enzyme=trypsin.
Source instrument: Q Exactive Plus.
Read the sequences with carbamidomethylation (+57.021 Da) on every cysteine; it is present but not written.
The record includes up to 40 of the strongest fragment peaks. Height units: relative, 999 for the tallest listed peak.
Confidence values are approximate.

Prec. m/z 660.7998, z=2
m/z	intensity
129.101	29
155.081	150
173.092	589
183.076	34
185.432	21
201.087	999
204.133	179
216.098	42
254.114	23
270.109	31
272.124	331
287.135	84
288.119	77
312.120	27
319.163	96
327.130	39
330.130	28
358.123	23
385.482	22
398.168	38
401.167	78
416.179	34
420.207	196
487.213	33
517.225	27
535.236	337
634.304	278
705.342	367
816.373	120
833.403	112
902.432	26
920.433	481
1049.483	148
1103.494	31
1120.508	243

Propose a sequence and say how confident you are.
AEAESQAVDTDGK, probability 99%

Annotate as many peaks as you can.
201.087 b2, 173.092 a2, 920.433 y9, 705.342 y7, 535.236 y5, 272.124 b3, 634.304 y6, 1120.508 y11, 420.207 y4, 204.133 y2, 1049.483 y10, 816.373 y8-NH3, 833.403 y8, 319.163 y3, 287.135 SQA internal, 401.167 b4, 288.119 AES internal, 216.098 SQ internal, 416.179 AESQ internal, 183.076 b2-H2O, 270.109 AES-H2O internal, 1103.494 y11-NH3, 129.101 y1-H2O, 330.130 EAE internal, 517.225 y5-H2O, 312.120 EAE-H2O internal, 254.114 b3-H2O